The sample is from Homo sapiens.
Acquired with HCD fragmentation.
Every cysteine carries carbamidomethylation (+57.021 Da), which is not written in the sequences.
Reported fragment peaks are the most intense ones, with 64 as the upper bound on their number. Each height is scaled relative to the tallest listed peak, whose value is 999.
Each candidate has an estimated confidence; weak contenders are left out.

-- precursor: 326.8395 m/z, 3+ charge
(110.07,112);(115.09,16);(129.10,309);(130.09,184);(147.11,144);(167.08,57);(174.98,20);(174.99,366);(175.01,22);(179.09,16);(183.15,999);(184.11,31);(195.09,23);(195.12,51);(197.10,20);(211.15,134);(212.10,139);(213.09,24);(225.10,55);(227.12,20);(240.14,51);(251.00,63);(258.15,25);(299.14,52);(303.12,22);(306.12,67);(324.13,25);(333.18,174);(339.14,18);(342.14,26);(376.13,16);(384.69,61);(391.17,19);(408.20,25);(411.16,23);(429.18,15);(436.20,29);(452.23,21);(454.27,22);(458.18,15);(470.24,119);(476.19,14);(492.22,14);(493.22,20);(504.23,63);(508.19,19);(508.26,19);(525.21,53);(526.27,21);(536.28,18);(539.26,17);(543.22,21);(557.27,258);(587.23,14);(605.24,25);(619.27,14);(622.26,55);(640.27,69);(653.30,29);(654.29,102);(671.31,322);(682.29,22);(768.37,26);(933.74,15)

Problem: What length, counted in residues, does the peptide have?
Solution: It contains 9 residues.

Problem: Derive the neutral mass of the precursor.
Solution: Neutral mass = 3 × (m/z − 1.00728) = 977.497 Da.

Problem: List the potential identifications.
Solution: PLPNSHGEK
Confidence: 99%

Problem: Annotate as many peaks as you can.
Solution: a(2) 183.15, y(6) 671.31, y(1)-H2O 129.10, y(5) 557.27, y(1)-NH3 130.09, y(3) 333.18, y(1) 147.11, internal-PN 212.10, b(2) 211.15, y(4) 470.24, immonium H 110.07, y(6)-NH3 654.29, internal-HGE-H2O 306.12, y(7)++ 384.69, internal-SH 225.10, internal-PNSHGE 622.26, internal-PNS 299.14, internal-PN-CO 184.11, y(6)-H2O 653.30, internal-PNSH 436.20, y(7) 768.37, y(2)-H2O 258.15, internal-HGE 324.13, internal-SHGE 411.16, internal-HG 195.09, y(4)-H2O 452.23, internal-PNSHG 493.22, internal-SH-CO 197.10, internal-NSH 339.14, y(5)-H2O 539.26

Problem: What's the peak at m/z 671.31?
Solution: m/z 671.31: y(6), the last 6 residues (NSHGEK), charge 1+.

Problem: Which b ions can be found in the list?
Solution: b2.